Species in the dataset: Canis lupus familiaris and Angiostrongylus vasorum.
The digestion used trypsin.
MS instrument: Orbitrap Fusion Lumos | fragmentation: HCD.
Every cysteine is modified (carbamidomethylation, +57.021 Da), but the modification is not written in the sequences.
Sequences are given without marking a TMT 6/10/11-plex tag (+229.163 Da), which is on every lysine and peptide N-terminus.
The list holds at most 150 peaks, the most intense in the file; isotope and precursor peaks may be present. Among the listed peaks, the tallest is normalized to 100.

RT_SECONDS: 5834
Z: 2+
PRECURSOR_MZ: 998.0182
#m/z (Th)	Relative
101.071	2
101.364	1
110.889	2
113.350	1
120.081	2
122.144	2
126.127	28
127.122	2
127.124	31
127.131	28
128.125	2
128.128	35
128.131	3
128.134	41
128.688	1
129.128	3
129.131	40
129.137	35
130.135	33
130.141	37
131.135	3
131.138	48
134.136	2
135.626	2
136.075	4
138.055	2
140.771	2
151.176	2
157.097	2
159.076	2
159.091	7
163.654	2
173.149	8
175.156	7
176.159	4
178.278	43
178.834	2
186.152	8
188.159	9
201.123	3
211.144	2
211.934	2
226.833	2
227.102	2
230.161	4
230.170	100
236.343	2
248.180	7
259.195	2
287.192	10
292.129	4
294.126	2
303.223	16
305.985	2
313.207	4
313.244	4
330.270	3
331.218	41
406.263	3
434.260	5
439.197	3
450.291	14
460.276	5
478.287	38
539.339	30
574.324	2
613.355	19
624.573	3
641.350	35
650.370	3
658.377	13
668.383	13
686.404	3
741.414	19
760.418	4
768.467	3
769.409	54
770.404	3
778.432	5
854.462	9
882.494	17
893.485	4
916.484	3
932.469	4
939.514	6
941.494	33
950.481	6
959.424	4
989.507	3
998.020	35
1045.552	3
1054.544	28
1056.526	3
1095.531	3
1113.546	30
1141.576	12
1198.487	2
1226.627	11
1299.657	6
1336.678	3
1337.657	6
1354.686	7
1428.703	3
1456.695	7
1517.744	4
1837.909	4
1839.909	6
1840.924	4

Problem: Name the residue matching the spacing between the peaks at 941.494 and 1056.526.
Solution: That is a gap of 115.032, so it matches aspartate (D) (residue mass 115.027).

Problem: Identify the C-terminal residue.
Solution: Tyrosine, i.e. Y.

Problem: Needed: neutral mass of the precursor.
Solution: It comes to 1994.022 Da, via (m/z − 1.00728) × 2.

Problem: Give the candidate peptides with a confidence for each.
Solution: TFYQIGDSWEKY [99%]

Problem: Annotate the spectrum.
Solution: Q immonium 101.07 | F immonium 120.08 | reporter 126.13 | reporter 127.12 | reporter 127.12 | reporter 127.13 | reporter 128.13 | reporter 128.13 | reporter 128.13 | reporter 128.13 | reporter 129.13 | reporter 129.13 | reporter 129.14 | reporter 130.14 | reporter 130.14 | reporter 131.14 | reporter 131.14 | Y immonium 136.08 | W immonium 159.09 | intact tag 230.17 | internal-YQ 292.13 | a1 303.22 | b1 331.22 | internal-FYQ 439.20 | a2 450.29 | b2-H2O 460.28 | b2 478.29 | y2 539.34 | a3 613.36 | b3 641.35 | y3-H2O 650.37 | y3 668.38 | a4 741.41 | internal-SWEK 760.42 | b4 769.41 | y4 854.46 | b5 882.49 | b6 939.51 | y5 941.49 | p-NH3^2+ 989.51 | p^2+ 998.02 | b7 1054.54 | y6 1056.53 | y7-H2O 1095.53 | y7 1113.55 | b8 1141.58 | y8 1226.63 | y9-H2O 1336.68 | y9-NH3 1337.66 | y9 1354.69 | a10 1428.70 | b10 1456.70 | y10 1517.74

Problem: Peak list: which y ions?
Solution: y2, y3, y4, y5, y6, y7, y8, y9 and y10.

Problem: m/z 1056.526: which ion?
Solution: The ion y6 gives the peak at m/z 1056.526; it corresponds to the last 6 residues (DSWEKY), charge 1+.

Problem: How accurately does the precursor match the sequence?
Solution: Computed m/z 998.0168, giving +1.4 ppm error.

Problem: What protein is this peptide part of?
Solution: Fibronectin (FN1, Q28275, Canis lupus), residues 532 to 543 (not unique: other genes encoding it, 1).